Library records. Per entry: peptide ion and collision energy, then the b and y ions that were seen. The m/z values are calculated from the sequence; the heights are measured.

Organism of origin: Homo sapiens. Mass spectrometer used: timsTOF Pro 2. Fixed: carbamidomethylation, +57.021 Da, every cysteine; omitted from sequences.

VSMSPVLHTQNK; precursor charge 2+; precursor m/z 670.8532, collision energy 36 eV
261.156 454 y2
318.148 554 b3
389.214 427 y3
490.262 381 y4
502.233 527 b5
601.301 908 b6
627.321 872 y5
740.405 790 y6
839.473 354 y7
851.444 400 b8
936.526 672 y8
952.492 200 b9
1023.558 999 y9
1080.551 445 b10
1154.599 654 y10
1241.631 227 y11

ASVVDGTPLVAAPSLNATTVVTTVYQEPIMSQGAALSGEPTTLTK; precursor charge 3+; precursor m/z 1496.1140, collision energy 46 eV
462.292 351 y4
630.309 429 b7
660.393 476 y6
789.435 70 y7
840.446 70 b9
846.457 156 y8
933.489 304 y9
939.515 328 b10
1010.552 336 b11
1046.573 320 y10
1081.589 359 b12
1111.554 343 y21^2
1117.610 281 y11
1161.088 999 y22^2
1188.647 320 y12
1245.668 273 y13
1262.136 367 y24^2
1311.670 718 y25^2
1462.252 320 y28^2
1497.771 546 y29^2

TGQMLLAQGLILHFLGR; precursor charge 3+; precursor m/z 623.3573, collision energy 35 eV
232.140 473 y2
287.135 696 b3
345.224 687 y3
418.175 633 b4
428.264 758 y7^2
492.293 553 y4
513.316 464 y9^2
531.260 482 b5
577.346 500 y10^2
612.864 928 y11^2
629.352 651 y5
669.406 633 y12^2
715.381 464 b7
725.948 161 y13^2
742.436 999 y6
791.469 294 y14^2
847.477 758 b16^2
855.498 526 y15^2
855.520 526 y7
968.604 500 y8
1025.625 312 y9
1153.684 178 y10
1224.721 196 y11

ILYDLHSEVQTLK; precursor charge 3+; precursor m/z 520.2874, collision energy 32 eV
260.197 133 y2
361.245 573 y3
505.266 533 b4
527.798 853 y9^2
666.843 666 y11^2
717.414 999 y6
723.385 893 y12^2
804.446 733 y7
941.505 653 y8

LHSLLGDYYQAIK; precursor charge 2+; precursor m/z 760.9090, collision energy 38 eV
251.150 801 b2
331.234 954 y3
338.182 693 b3
451.266 594 b4
459.293 459 y4
564.350 351 b5
621.372 576 b6
622.356 414 y5
736.399 450 b7
785.419 459 y6
899.462 225 b8
900.446 180 y7
957.468 117 y8
1062.526 198 b9
1070.552 414 y9
1183.636 387 y10
1190.584 432 b10
1270.668 495 y11
1374.705 999 b12

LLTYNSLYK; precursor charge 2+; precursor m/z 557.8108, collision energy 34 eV
310.176 299 y2
510.292 437 y4
624.335 449 y5
787.398 353 y6
888.446 999 y7
1001.530 144 y8

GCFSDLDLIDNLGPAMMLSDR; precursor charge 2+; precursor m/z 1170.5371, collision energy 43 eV
490.262 784 y4
621.302 771 y5
680.271 379 b6
752.343 379 y6
795.298 822 b7
908.382 354 b8
920.433 923 y8
977.454 531 y9
1021.466 557 b9
1090.538 164 y10
1136.493 430 b10
1250.536 607 b11
1319.608 645 y12
1363.620 999 b12
1432.692 544 y13
1545.776 898 y14
1660.803 291 y15